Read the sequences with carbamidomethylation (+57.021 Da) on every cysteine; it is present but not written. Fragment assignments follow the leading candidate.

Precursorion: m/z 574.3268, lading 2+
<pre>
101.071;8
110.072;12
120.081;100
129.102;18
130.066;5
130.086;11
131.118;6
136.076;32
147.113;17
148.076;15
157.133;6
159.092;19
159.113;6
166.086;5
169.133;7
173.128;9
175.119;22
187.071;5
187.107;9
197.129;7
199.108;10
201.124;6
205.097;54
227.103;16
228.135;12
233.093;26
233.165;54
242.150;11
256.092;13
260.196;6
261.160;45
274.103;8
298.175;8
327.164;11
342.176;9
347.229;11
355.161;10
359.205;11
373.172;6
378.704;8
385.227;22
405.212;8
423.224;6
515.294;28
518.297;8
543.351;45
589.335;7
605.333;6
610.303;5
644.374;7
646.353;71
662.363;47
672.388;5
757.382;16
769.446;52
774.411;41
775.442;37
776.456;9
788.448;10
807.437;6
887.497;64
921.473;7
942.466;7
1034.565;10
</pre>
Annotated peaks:
101.071	immonium Q
120.081	immonium F
175.119	y1
233.165	a2
242.150	internal-GAI
261.160	b2
378.704	y7-H2O^2+
405.212	y3
518.297	y4
589.335	y5
646.353	y6
757.382	y7-NH3
774.411	y7
887.497	y8
1034.565	y9
Candidate: IFLQGAITER
Estimated confidence: 0.99
Lower-ranked matches: none close
Elemental formula: C52H86N14O15
Explained intensity: 40%
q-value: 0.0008
Residues whose order the peaks leave open: T8-E9

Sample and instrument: Cleavage enzyme: trypsin. These are deconvoluted peaks, so an ion of higher charge, the precursor included, can appear at its 1+ m/z.